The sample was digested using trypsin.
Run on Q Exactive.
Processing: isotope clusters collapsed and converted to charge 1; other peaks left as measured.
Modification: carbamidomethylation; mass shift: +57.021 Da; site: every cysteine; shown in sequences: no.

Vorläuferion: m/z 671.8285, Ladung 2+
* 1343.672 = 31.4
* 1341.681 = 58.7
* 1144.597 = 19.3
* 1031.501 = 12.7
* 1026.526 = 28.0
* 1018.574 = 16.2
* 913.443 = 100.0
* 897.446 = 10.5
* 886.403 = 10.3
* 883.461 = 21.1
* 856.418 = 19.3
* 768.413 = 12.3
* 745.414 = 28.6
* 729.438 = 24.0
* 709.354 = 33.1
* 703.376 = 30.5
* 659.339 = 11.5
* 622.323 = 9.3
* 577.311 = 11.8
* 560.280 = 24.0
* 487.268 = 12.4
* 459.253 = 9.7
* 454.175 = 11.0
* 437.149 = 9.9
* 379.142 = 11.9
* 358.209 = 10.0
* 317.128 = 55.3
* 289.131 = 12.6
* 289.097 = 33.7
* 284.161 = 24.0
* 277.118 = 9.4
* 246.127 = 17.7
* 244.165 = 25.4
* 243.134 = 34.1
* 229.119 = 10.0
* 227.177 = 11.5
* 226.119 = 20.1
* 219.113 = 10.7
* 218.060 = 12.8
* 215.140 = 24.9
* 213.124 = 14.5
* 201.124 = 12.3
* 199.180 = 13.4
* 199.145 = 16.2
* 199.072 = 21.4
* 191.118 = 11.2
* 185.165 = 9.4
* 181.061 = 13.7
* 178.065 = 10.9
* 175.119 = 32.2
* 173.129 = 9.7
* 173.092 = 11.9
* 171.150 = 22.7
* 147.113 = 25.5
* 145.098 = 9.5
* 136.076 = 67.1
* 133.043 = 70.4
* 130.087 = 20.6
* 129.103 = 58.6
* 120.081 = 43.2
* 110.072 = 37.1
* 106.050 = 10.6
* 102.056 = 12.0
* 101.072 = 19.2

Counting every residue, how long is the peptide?
Residues: 12.

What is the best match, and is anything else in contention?
VGCIGFSYTNPK, 0.99

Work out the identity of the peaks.
  120.08 immonium F
  129.10 a2
  130.09 y1-17
  133.04 immonium C(cam)
  136.08 immonium Y
  147.11 y1
  244.17 y2
  289.13 a3
  317.13 b3
  358.21 y3
  459.25 y4
  622.32 y5
  709.35 y6
  856.42 y7
  913.44 y8
  1026.53 y9

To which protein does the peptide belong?
Glycerol-3-phosphate dehydrogenase (Tb11.02.5280, Q384S7), residues 17 to 28.

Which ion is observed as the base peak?
The peak at m/z 913.443 belongs to y8, i.e. the last 8 residues (GFSYTNPK), charge 1+.

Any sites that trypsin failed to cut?
None present.

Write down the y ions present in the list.
y1, y2, y3, y4, y5, y6, y7, y8 and y9.